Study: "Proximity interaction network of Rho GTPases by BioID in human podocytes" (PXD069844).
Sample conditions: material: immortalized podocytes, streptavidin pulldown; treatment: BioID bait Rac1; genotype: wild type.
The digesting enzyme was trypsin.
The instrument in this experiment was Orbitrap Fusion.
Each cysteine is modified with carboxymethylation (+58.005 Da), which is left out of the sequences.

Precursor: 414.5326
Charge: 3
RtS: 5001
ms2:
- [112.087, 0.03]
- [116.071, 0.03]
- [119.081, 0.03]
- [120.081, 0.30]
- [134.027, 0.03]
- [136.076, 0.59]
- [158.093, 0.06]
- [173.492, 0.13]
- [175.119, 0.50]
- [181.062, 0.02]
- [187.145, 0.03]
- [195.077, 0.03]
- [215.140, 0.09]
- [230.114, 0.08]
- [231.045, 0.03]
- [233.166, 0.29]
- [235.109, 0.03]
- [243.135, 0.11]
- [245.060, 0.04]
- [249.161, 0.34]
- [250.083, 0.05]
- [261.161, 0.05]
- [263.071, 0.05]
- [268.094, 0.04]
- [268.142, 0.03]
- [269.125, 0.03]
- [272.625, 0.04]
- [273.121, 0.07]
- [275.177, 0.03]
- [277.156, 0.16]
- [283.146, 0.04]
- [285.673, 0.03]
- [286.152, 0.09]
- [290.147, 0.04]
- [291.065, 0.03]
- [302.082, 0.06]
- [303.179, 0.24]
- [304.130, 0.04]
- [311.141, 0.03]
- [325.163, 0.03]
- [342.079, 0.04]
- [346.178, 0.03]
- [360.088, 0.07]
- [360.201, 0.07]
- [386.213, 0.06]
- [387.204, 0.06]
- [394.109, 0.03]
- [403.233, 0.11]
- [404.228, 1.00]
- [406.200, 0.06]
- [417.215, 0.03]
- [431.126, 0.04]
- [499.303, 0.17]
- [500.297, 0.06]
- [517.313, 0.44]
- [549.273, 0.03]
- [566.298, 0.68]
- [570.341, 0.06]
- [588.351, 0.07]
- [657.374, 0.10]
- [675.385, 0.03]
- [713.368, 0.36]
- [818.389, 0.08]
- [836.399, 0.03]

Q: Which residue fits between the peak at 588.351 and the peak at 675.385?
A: The observed gap, 87.034, agrees with the residue mass of serine (S), 87.032.

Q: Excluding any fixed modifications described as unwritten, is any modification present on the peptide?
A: No modifications to list.

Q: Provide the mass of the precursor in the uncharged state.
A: In daltons, 1240.576, from (m/z − 1.00728) × 3.

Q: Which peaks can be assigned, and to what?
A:
R-NH3 immonium 112.09
Y immonium 136.08
y1-NH3 158.09
y1 175.12
internal-LT-CO 187.15
internal-LT 215.14
internal-TQ 230.11
internal-LE 243.14
a2 249.16
internal-EC-CO 263.07
b2 277.16
y5-H2O++ 285.67
y2-NH3 286.15
internal-EC 291.07
y2 303.18
y3-NH3 387.20
y3 404.23
b3 406.20
y4-H2O 499.30
y4 517.31
y5-H2O 570.34
y5 588.35
y6-H2O 657.37
y6 675.39
y7-H2O 818.39
y7 836.40

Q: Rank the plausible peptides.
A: YLECSALTQR (99%)